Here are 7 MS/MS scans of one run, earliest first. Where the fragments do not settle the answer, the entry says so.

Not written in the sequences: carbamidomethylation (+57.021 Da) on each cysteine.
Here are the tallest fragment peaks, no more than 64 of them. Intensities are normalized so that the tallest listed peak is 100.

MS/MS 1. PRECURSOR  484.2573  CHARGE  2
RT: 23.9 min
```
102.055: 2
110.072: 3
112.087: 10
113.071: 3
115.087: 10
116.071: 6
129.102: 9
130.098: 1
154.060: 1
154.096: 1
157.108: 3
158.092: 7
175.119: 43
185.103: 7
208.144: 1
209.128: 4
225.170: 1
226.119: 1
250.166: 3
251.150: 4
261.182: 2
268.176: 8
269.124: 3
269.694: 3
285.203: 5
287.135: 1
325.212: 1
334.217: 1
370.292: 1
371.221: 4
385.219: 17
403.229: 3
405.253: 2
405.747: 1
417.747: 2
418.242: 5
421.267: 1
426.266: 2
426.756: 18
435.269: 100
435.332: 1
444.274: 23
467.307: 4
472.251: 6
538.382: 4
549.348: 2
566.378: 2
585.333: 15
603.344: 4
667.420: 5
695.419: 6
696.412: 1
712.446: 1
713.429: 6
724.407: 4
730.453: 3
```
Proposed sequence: KRLS[+79.9663]VER [confident]
Mods: phosphorylation on S4 | Theoretical neutral mass: 966.5012 Da | Observed mass: 966.500 Da | Residues whose order the peaks leave open: K1-R2, L3-S4, V5-E6
Peak assignments:
```
102.055: 2 (imm E)
110.072: 3 (?)
112.087: 10 (imm R-NH3)
113.071: 3 (?)
115.087: 10 (?)
116.071: 6 (?)
129.102: 9 (?)
130.098: 1 (?)
154.060: 1 (?)
154.096: 1 (?)
157.108: 3 (y1-H2O)
158.092: 7 (y1-NH3)
175.119: 43 (y1)
185.103: 7 (?)
208.144: 1 (?)
209.128: 4 (?)
225.170: 1 (?)
226.119: 1 (?)
250.166: 3 (?)
251.150: 4 (?)
261.182: 2 (?)
268.176: 8 (b2-NH3)
269.124: 3 (?)
269.694: 3 (?)
285.203: 5 (b2)
287.135: 1 (y2-NH3)
325.212: 1 (?)
334.217: 1 (?)
370.292: 1 (a3)
371.221: 4 (y6-H3PO4++)
385.219: 17 (y3-H2O)
403.229: 3 (y3)
405.253: 2 (?)
405.747: 1 (?)
417.747: 2 (?)
418.242: 5 (?)
421.267: 1 (?)
426.266: 2 (?)
426.756: 18 (?)
435.269: 100 (parent-H3PO4++)
435.332: 1 (?)
444.274: 23 (?)
467.307: 4 (b4-H3PO4)
472.251: 6 (y4-H3PO4)
538.382: 4 (?)
549.348: 2 (?)
566.378: 2 (b5-H3PO4)
585.333: 15 (y5-H3PO4)
603.344: 4 (?)
667.420: 5 (?)
695.419: 6 (b6-H3PO4)
696.412: 1 (?)
712.446: 1 (?)
713.429: 6 (?)
724.407: 4 (?)
730.453: 3 (?)
```

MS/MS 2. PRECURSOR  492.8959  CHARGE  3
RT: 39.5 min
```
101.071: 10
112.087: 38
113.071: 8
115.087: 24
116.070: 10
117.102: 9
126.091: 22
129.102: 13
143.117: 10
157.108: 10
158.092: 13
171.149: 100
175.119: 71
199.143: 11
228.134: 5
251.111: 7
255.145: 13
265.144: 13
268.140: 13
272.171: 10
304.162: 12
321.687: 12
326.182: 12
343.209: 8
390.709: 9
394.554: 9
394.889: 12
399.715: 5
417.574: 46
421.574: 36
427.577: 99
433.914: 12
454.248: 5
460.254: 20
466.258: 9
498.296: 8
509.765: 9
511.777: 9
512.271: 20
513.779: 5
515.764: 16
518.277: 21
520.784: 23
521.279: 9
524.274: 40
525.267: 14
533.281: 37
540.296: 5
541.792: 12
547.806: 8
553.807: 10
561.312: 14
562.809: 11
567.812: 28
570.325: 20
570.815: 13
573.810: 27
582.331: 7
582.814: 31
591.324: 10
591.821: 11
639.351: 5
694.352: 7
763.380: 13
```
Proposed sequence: VVQRSS[+79.9663]LS[+79.9663]RER [leaning] or VVQRS[+79.9663]SLS[+79.9663]RER [doubtful]
Positional isomers that this scan does not fully resolve.
Observed mass: 1475.666 Da
Peak assignments for the leading candidate:
```
101.071: 10 (imm Q)
112.087: 38 (imm R-NH3)
113.071: 8 (?)
115.087: 24 (?)
116.070: 10 (?)
117.102: 9 (?)
126.091: 22 (?)
129.102: 13 (?)
143.117: 10 (?)
157.108: 10 (y1-H2O)
158.092: 13 (y1-NH3)
171.149: 100 (a2)
175.119: 71 (y1)
199.143: 11 (b2)
228.134: 5 (?)
251.111: 7 (?)
255.145: 13 (?)
265.144: 13 (y4-H3PO4++)
268.140: 13 (?)
272.171: 10 (?)
304.162: 12 (y2)
321.687: 12 (y5-H3PO4++)
326.182: 12 (?)
343.209: 8 (?)
390.709: 9 (?)
394.554: 9 (?)
394.889: 12 (?)
399.715: 5 (?)
417.574: 46 (?)
421.574: 36 (?)
427.577: 99 (?)
433.914: 12 (?)
454.248: 5 (?)
460.254: 20 (y3)
466.258: 9 (?)
498.296: 8 (?)
509.765: 9 (?)
511.777: 9 (?)
512.271: 20 (?)
513.779: 5 (?)
515.764: 16 (?)
518.277: 21 (?)
520.784: 23 (?)
521.279: 9 (?)
524.274: 40 (?)
525.267: 14 (?)
533.281: 37 (?)
540.296: 5 (?)
541.792: 12 (?)
547.806: 8 (?)
553.807: 10 (?)
561.312: 14 (?)
562.809: 11 (?)
567.812: 28 (?)
570.325: 20 (b5)
570.815: 13 (?)
573.810: 27 (?)
582.331: 7 (?)
582.814: 31 (?)
591.324: 10 (?)
591.821: 11 (?)
639.351: 5 (b6-H3PO4)
694.352: 7 (?)
763.380: 13 (?)
```

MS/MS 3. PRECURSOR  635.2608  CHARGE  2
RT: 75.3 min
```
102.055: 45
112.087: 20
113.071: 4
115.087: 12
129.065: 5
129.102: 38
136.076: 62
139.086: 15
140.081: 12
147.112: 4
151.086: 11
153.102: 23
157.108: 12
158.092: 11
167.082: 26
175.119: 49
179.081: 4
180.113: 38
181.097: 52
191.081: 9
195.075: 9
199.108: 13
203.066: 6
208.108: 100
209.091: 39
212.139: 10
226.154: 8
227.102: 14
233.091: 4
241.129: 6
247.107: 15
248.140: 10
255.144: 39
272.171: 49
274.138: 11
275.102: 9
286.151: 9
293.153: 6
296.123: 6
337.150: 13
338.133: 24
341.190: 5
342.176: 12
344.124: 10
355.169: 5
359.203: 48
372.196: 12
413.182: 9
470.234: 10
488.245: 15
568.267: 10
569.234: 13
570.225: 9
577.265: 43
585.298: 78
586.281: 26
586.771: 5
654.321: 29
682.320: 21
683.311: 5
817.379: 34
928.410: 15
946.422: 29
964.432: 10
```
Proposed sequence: QPEYS[+79.9663]PESPR [confident]
Mods: phosphorylation on S5 | Theoretical neutral mass: 1268.5074 Da | Observed mass: 1268.507 Da | Residues whose order the peaks leave open: Q1-S5
Peak assignments:
```
102.055: 45 (imm E)
112.087: 20 (imm R-NH3)
113.071: 4 (?)
115.087: 12 (?)
129.065: 5 (?)
129.102: 38 (?)
136.076: 62 (imm Y)
139.086: 15 (?)
140.081: 12 (?)
147.112: 4 (?)
151.086: 11 (?)
153.102: 23 (?)
157.108: 12 (y1-H2O)
158.092: 11 (y1-NH3)
167.082: 26 (?)
175.119: 49 (y1)
179.081: 4 (?)
180.113: 38 (?)
181.097: 52 (?)
191.081: 9 (?)
195.075: 9 (?)
199.108: 13 (internal-PE-CO)
203.066: 6 (?)
208.108: 100 (b2-H2O)
209.091: 39 (b2-NH3)
212.139: 10 (?)
226.154: 8 (?)
227.102: 14 (internal-PE)
233.091: 4 (?)
241.129: 6 (?)
247.107: 15 (?)
248.140: 10 (?)
255.144: 39 (y2-NH3)
272.171: 49 (y2)
274.138: 11 (?)
275.102: 9 (?)
286.151: 9 (?)
293.153: 6 (y5++)
296.123: 6 (?)
337.150: 13 (b3-H2O)
338.133: 24 (b3-NH3)
341.190: 5 (y3-H2O)
342.176: 12 (y3-NH3)
344.124: 10 (?)
355.169: 5 (?)
359.203: 48 (y3)
372.196: 12 (?)
413.182: 9 (?)
470.234: 10 (y4-H2O)
488.245: 15 (y4)
568.267: 10 (y5-NH3)
569.234: 13 (?)
570.225: 9 (?)
577.265: 43 (?)
585.298: 78 (y5)
586.281: 26 (?)
586.771: 5 (?)
654.321: 29 (y6-H3PO4)
682.320: 21 (?)
683.311: 5 (?)
817.379: 34 (y7-H3PO4)
928.410: 15 (?)
946.422: 29 (y8-H3PO4)
964.432: 10 (?)
```

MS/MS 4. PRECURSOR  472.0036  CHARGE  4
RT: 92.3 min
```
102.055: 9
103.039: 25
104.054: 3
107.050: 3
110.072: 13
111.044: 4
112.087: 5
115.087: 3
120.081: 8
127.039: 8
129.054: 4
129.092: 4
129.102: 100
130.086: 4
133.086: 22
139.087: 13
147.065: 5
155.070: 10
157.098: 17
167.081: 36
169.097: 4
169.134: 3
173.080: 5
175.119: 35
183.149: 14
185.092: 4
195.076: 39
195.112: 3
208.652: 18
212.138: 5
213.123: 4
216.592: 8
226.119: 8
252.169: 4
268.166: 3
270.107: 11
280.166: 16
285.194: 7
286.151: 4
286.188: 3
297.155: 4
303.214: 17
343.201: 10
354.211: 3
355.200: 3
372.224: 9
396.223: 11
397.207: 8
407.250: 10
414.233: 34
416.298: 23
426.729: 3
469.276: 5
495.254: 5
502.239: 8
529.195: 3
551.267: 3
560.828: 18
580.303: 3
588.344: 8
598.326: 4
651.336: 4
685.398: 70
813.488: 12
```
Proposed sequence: KGVEPSPS[+79.9663]PIKPGDIKR [leaning] or KGVEPS[+79.9663]PSPIKPGDIKR [doubtful]
Positional isomers that this scan does not fully resolve.
Observed mass: 1883.985 Da
Peak assignments for the leading candidate:
```
102.055: 9 (imm E)
103.039: 25 (?)
104.054: 3 (?)
107.050: 3 (?)
110.072: 13 (?)
111.044: 4 (?)
112.087: 5 (imm R-NH3)
115.087: 3 (?)
120.081: 8 (?)
127.039: 8 (?)
129.054: 4 (?)
129.092: 4 (?)
129.102: 100 (?)
130.086: 4 (?)
133.086: 22 (?)
139.087: 13 (?)
147.065: 5 (?)
155.070: 10 (?)
157.098: 17 (?)
167.081: 36 (?)
169.097: 4 (b2-NH3)
169.134: 3 (?)
173.080: 5 (?)
175.119: 35 (y1)
183.149: 14 (?)
185.092: 4 (?)
195.076: 39 (?)
195.112: 3 (?)
208.652: 18 (y3++)
212.138: 5 (?)
213.123: 4 (?)
216.592: 8 (?)
226.119: 8 (?)
252.169: 4 (?)
268.166: 3 (b3-NH3)
270.107: 11 (internal-PGD)
280.166: 16 (?)
285.194: 7 (b3)
286.151: 4 (?)
286.188: 3 (y2-NH3)
297.155: 4 (?)
303.214: 17 (y2)
343.201: 10 (y6++)
354.211: 3 (?)
355.200: 3 (?)
372.224: 9 (?)
396.223: 11 (b4-H2O)
397.207: 8 (b4-NH3)
407.250: 10 (y7++)
414.233: 34 (b4)
416.298: 23 (y3)
426.729: 3 (?)
469.276: 5 (?)
495.254: 5 (?)
502.239: 8 (?)
529.195: 3 (?)
551.267: 3 (?)
560.828: 18 (?)
580.303: 3 (b6-H2O)
588.344: 8 (y5)
598.326: 4 (?)
651.336: 4 (?)
685.398: 70 (y6)
813.488: 12 (y7)
```

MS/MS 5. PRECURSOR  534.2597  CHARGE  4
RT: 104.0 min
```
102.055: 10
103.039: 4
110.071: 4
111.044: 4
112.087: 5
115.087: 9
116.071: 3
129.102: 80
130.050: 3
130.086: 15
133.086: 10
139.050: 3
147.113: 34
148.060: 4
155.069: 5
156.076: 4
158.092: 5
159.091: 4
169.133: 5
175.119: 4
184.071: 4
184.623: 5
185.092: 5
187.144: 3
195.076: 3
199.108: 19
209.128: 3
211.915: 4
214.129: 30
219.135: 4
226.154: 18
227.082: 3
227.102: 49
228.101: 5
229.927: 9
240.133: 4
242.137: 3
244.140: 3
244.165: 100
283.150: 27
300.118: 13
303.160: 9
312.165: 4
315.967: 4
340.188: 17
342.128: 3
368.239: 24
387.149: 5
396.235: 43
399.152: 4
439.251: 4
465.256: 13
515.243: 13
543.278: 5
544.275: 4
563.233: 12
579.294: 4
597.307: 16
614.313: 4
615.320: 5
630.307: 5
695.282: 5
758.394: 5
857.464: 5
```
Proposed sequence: RGS[+79.9663]LSNAGDPEIVKSPSDPK [confident]
Mods: phosphorylation on S3 | Theoretical neutral mass: 2133.0103 Da | Observed mass: 2133.010 Da | Residues whose order the peaks leave open: R1-G2, S3-N6, A7-I12, P16-D18
Peak assignments:
```
102.055: 10 (imm E)
103.039: 4 (?)
110.071: 4 (?)
111.044: 4 (?)
112.087: 5 (imm R-NH3)
115.087: 9 (?)
116.071: 3 (?)
129.102: 80 (y1-H2O)
130.050: 3 (?)
130.086: 15 (y1-NH3)
133.086: 10 (?)
139.050: 3 (?)
147.113: 34 (y1)
148.060: 4 (?)
155.069: 5 (?)
156.076: 4 (?)
158.092: 5 (?)
159.091: 4 (?)
169.133: 5 (?)
175.119: 4 (?)
184.071: 4 (?)
184.623: 5 (?)
185.092: 5 (internal-SP)
187.144: 3 (?)
195.076: 3 (?)
199.108: 19 (internal-PE-CO)
209.128: 3 (?)
211.915: 4 (?)
214.129: 30 (b2)
219.135: 4 (?)
226.154: 18 (y2-H2O)
227.082: 3 (?)
227.102: 49 (internal-PE)
228.101: 5 (?)
229.927: 9 (?)
240.133: 4 (?)
242.137: 3 (b5-H3PO4++)
244.140: 3 (?)
244.165: 100 (y2)
283.150: 27 (b3-H3PO4)
300.118: 13 (internal-PSD)
303.160: 9 (?)
312.165: 4 (?)
315.967: 4 (?)
340.188: 17 (internal-PEI)
342.128: 3 (internal-DPE)
368.239: 24 (?)
387.149: 5 (internal-SPSD)
396.235: 43 (b4-H3PO4)
399.152: 4 (internal-GDPE)
439.251: 4 (internal-PEIV)
465.256: 13 (?)
515.243: 13 (?)
543.278: 5 (y5)
544.275: 4 (?)
563.233: 12 (b5-H2O)
579.294: 4 (?)
597.307: 16 (b6-H3PO4)
614.313: 4 (?)
615.320: 5 (?)
630.307: 5 (y6)
695.282: 5 (b6)
758.394: 5 (y7)
857.464: 5 (y8)
```

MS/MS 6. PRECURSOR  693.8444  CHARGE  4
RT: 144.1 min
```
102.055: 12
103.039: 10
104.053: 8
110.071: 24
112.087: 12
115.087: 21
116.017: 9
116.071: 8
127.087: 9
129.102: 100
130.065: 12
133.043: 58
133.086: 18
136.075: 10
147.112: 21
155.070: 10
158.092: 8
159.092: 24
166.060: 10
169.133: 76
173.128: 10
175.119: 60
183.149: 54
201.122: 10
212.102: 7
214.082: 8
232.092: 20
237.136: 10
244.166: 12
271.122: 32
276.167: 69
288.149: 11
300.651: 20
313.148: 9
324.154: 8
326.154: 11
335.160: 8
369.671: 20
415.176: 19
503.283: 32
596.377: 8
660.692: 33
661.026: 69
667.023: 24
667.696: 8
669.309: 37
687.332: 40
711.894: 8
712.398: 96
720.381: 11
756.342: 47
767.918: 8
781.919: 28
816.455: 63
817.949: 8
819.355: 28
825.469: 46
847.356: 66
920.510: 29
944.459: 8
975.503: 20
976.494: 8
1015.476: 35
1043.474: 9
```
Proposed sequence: MRPNTSCPVPIKVCPRS[+79.9663]PPLETR [fairly confident]
Mods: phosphorylation on S17 | Theoretical neutral mass: 2771.3434 Da | Observed mass: 2771.348 Da | Residues whose order the peaks leave open: M1-R2, P3-T5, S6-C7, P8-V9, P10-S17, P18-E21
Peak assignments:
```
102.055: 12 (imm E)
103.039: 10 (?)
104.053: 8 (imm M)
110.071: 24 (?)
112.087: 12 (imm R-NH3)
115.087: 21 (?)
116.017: 9 (?)
116.071: 8 (?)
127.087: 9 (?)
129.102: 100 (?)
130.065: 12 (?)
133.043: 58 (imm C(cam))
133.086: 18 (?)
136.075: 10 (?)
147.112: 21 (?)
155.070: 10 (?)
158.092: 8 (y1-NH3)
159.092: 24 (?)
166.060: 10 (?)
169.133: 76 (?)
173.128: 10 (?)
175.119: 60 (y1)
183.149: 54 (?)
201.122: 10 (?)
212.102: 7 (?)
214.082: 8 (?)
232.092: 20 (?)
237.136: 10 (?)
244.166: 12 (?)
271.122: 32 (b2-NH3)
276.167: 69 (y2)
288.149: 11 (b2)
300.651: 20 (b5++)
313.148: 9 (internal-PNT)
324.154: 8 (?)
326.154: 11 (?)
335.160: 8 (b6-H2O++)
369.671: 20 (?)
415.176: 19 (b7-H2O++)
503.283: 32 (?)
596.377: 8 (?)
660.692: 33 (?)
661.026: 69 (?)
667.023: 24 (?)
667.696: 8 (?)
669.309: 37 (b6-H2O)
687.332: 40 (?)
711.894: 8 (?)
712.398: 96 (y6)
720.381: 11 (?)
756.342: 47 (?)
767.918: 8 (?)
781.919: 28 (?)
816.455: 63 (y14-H3PO4++)
817.949: 8 (?)
819.355: 28 (a7)
825.469: 46 (?)
847.356: 66 (b7)
920.510: 29 (?)
944.459: 8 (?)
975.503: 20 (?)
976.494: 8 (?)
1015.476: 35 (a9)
1043.474: 9 (b9)
```

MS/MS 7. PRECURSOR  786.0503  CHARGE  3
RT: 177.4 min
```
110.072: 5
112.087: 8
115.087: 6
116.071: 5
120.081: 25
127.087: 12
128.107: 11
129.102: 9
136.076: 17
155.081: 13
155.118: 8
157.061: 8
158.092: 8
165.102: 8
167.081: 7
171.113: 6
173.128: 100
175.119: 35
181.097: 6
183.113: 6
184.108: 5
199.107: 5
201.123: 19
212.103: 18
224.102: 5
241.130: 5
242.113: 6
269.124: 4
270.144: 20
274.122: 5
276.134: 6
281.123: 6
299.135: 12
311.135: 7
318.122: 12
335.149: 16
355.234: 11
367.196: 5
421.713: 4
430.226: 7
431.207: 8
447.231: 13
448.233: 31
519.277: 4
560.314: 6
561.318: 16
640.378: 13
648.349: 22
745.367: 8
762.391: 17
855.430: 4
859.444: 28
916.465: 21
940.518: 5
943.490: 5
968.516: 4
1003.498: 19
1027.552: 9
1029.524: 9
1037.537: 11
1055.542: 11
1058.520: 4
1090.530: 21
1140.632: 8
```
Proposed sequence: SIS[+79.9663]LTRPGSSSLSSGPNSILCR [tentative] or SISLT[+79.9663]RPGSSSLSSGPNSILCR [doubtful] or SISLTRPGS[+79.9663]SSLSSGPNSILCR [doubtful] or SISLTRPGSS[+79.9663]SLSSGPNSILCR [doubtful]
Positional isomers that this scan does not fully resolve.
Observed mass: 2355.129 Da
Peak assignments for the leading candidate:
```
110.072: 5 (?)
112.087: 8 (imm R-NH3)
115.087: 6 (?)
116.071: 5 (?)
120.081: 25 (?)
127.087: 12 (internal-PG-CO)
128.107: 11 (?)
129.102: 9 (?)
136.076: 17 (?)
155.081: 13 (internal-PG)
155.118: 8 (?)
157.061: 8 (?)
158.092: 8 (y1-NH3)
165.102: 8 (?)
167.081: 7 (?)
171.113: 6 (?)
173.128: 100 (a2)
175.119: 35 (y1)
181.097: 6 (?)
183.113: 6 (b2-H2O)
184.108: 5 (internal-PN-CO)
199.107: 5 (?)
201.123: 19 (b2)
212.103: 18 (internal-PN)
224.102: 5 (internal-PGS-H2O)
241.130: 5 (?)
242.113: 6 (internal-PGS)
269.124: 4 (internal-GPN)
270.144: 20 (b3-H3PO4)
274.122: 5 (internal-LC)
276.134: 6 (?)
281.123: 6 (internal-PNS-H2O)
299.135: 12 (internal-PNS)
311.135: 7 (?)
318.122: 12 (y2-NH3)
335.149: 16 (y2)
355.234: 11 (?)
367.196: 5 (?)
421.713: 4 (y7-NH3++)
430.226: 7 (y7++)
431.207: 8 (y3-NH3)
447.231: 13 (?)
448.233: 31 (y3)
519.277: 4 (?)
560.314: 6 (?)
561.318: 16 (y4)
640.378: 13 (b6-H3PO4)
648.349: 22 (y5)
745.367: 8 (y6-NH3)
762.391: 17 (y6)
855.430: 4 (?)
859.444: 28 (y7)
916.465: 21 (y8)
940.518: 5 (?)
943.490: 5 (?)
968.516: 4 (b10-H3PO4)
1003.498: 19 (y9)
1027.552: 9 (?)
1029.524: 9 (y20-H3PO4++)
1037.537: 11 (?)
1055.542: 11 (b11-H3PO4)
1058.520: 4 (?)
1090.530: 21 (y10)
1140.632: 8 (?)
```

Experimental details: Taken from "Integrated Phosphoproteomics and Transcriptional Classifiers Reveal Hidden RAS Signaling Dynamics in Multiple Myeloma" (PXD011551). Material from Homo sapiens was analysed. Phosphoproteomics of human multiple myeloma cell lines to study RAS-related signaling. Here two lines, MM.1S and AMO-1, are profiled in three biological replicates each, label-free. Cells lysed in guanidine HCl, trypsin digested, desalted on C18, phosphopeptides enriched by Fe3+-IMAC; nanoLC 3.5 h gradient on C18, Q Exactive Plus, data-dependent HCD, label-free. Experimental condition: health: multiple myeloma; strain: MM.1S; extract: phosphopeptide enrichment (Fe3+-IMAC). Digestion of the proteins employed trypsin. Mass spectrometer Q Exactive Plus, fragmentation HCD.